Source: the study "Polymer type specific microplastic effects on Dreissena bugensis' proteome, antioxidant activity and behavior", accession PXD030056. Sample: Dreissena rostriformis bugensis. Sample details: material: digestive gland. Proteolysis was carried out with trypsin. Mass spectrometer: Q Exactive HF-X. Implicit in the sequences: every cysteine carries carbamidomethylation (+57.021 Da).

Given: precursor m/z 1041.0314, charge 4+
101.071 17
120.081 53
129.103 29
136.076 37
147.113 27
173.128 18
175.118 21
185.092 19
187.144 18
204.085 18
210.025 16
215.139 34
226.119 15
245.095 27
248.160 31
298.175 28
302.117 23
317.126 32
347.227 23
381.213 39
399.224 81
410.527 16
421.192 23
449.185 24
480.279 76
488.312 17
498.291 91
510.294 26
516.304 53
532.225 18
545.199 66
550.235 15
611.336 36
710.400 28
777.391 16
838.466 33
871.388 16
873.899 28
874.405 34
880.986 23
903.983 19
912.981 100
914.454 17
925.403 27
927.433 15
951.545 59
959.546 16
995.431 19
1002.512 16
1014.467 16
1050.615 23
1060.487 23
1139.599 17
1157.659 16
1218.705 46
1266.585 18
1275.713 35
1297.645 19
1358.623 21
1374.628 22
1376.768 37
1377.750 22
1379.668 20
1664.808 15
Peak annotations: imm. Q 101.071; imm. F 120.081; y1-H2O 129.103; imm. Y 136.076; y1 147.113; int PS 185.092; a2 187.144; b2 215.139; int GPA 226.119; int PM(ox) 245.095; y2 248.160; b3-H2O 298.175; int PM(ox)G 302.117; int MGQ 317.126; y3 347.227; b4-H2O 399.224; int PM(ox)GF 449.185; b5-H2O 498.291; y4 510.294; b5 516.304; y5 611.336; y6 710.400; y7 838.466; y17-H2O^2 903.983; y17^2 912.981; y8 951.545; y9 1050.615; y11 1218.705; y12 1275.713; y13 1376.768
Candidate sequences:
* TLTTVPDM(ox)GEPSLTLYTAMGQIPM(ox)GFTGPAVLQVTYVTK (65%)
* TLTTVPDMGEPSLTLYTAM(ox)GQIPM(ox)GFTGPAVLQVTYVTK (20%)
The peaks do not settle the modification site.
Measured neutral mass: 4160.096 Da